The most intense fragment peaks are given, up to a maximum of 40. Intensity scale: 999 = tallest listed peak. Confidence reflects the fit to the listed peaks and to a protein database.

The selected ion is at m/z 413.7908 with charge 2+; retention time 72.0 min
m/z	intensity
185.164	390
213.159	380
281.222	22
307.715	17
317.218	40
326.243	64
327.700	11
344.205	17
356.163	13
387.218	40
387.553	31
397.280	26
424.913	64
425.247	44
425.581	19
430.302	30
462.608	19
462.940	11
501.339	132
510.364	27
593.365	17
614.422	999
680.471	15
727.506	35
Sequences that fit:
* VLIALGLK: very high
Modifications: none | Calculated mass: 825.5688 Da | Error: -2.1 ppm | Explained intensity: 88% | Backbone bonds with an ion: 6 of 7 | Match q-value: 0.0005
Fragment annotation:
  185.164 a2
  213.159 b2
  307.715 y6++
  317.218 y3
  326.243 b3
  397.280 b4
  430.302 y4
  501.339 y5
  510.364 b5
  614.422 y6
  680.471 b7
  727.506 y7

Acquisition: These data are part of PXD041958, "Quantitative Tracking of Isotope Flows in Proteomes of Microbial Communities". The sample: organism: acid mine drainage microbial community; material: biofilm; time: time point 0; setting: laboratory bioreactor, 40 °C, aerobic. Cleaved with trypsin. The instrument in this experiment was LTQ Orbitrap Velos; ions were fragmented by CID.